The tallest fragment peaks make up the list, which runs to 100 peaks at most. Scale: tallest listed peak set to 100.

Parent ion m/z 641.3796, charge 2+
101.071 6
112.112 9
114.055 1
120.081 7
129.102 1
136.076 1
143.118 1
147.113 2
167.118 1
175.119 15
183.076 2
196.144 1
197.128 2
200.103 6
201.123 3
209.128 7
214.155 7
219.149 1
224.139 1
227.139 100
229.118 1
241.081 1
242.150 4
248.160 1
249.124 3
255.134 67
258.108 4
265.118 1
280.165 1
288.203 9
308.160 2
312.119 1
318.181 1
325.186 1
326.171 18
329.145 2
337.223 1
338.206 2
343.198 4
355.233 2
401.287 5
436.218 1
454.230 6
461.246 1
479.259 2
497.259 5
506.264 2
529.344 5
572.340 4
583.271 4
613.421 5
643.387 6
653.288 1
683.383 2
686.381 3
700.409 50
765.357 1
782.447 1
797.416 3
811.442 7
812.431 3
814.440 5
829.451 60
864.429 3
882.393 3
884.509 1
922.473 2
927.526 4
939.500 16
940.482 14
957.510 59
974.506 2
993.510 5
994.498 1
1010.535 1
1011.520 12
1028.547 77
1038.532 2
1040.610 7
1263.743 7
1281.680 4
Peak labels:
| m/z | ion |
|---|---|
| 147.113 | y1 |
| 248.160 | y2 |
| 572.340 | y5 |
| 686.381 | y6 |
| 814.440 | y7 |
| 927.526 | y8 |
| 1040.610 | y9 |
| 242.150 | b2 |
| 355.233 | b3 |
| 129.102 | y1-18 |
| 797.416 | y7-17 |
| 224.139 | b2-18 |
| 337.223 | b3-18 |
| 338.206 | b3-17 |
| 101.071 | a1 |
| 214.155 | a2 |
Proposed peptide: QILIQNPNLTK, probability 90%
PTMs: none; Elemental formula: C57H100N16O17; Calculated mass: 1280.7452 Da; Precursor error: -0.5 ppm; Bond coverage: 7 of 10; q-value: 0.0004; Precursor neutral mass: 1280.745 Da; Order not fixed by the main ion series: Q1-I2, P7-L9

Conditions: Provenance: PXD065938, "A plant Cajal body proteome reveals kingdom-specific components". Taxonomy: Nicotiana benthamiana. Sample conditions: material: leaf nuclear fractions and isolated Cajal bodies; extract: fluorescence-activated sorted nuclei and particles, crosslink reversed; method: label-free, Orbitrap Exploris 480, top20 HCD; pooled peak list. Enzyme used for proteolysis: trypsin. Note that fragments of known charge are reported as if singly charged.